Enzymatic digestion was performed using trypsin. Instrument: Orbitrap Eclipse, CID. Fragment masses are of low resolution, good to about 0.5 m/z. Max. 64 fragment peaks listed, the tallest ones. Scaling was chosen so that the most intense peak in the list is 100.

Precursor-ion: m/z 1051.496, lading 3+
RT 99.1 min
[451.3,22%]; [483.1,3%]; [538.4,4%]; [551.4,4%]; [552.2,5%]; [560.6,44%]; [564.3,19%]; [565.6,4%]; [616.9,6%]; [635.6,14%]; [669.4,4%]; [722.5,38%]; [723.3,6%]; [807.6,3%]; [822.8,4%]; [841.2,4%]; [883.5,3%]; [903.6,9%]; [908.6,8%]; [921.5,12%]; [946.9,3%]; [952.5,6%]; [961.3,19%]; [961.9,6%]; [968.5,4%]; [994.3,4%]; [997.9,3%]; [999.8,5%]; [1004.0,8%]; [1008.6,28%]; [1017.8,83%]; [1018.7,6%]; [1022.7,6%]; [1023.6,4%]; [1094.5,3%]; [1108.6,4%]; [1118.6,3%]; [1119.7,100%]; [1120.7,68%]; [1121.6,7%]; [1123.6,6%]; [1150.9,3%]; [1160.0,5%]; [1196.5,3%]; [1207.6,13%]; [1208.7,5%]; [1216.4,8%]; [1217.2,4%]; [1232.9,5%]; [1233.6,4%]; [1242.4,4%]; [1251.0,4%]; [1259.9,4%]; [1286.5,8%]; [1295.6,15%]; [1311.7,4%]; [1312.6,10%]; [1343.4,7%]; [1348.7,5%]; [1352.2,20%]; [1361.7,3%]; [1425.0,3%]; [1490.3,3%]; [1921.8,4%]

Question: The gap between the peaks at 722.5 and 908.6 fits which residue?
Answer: The gap amounts to 186.1; the matching residue is tryptophan (W) at residue mass 186.1.

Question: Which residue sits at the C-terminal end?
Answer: K = lysine.

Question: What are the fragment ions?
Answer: 451.3 = y(1) | 564.3 = y(2) | 635.6 = y(3) | 722.5 = y(4) | 908.6 = y(5) | 1022.7 = y(6) | 1119.7 = y(7) | 560.6 = y(7)^2 | 1232.9 = y(8) | 616.9 = y(8)^2 | 921.5 = y(14)^2 | 1196.5 = b(7) | 1311.7 = b(8) | 903.6 = b(13)^2 | 961.3 = b(14)^2 | 1017.8 = b(15)^2 | 1216.4 = b(18)^2 | 1008.6 = b(15)-H2O^2 | 1286.5 = b(20)-H2O^2 or b(20)-NH3^2 | 1023.6 = y(6) M+1 | 1120.7 = y(7) M+1

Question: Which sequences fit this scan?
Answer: C[Carbamidomethyl]ESEEK[TMTpro]EDGGGC[Carbamidomethyl]YDIPNWSALK[TMTpro]
Match confidence: confident

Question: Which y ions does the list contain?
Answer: y1, y2, y3, y4, y5, y6, y7, y8 and y14.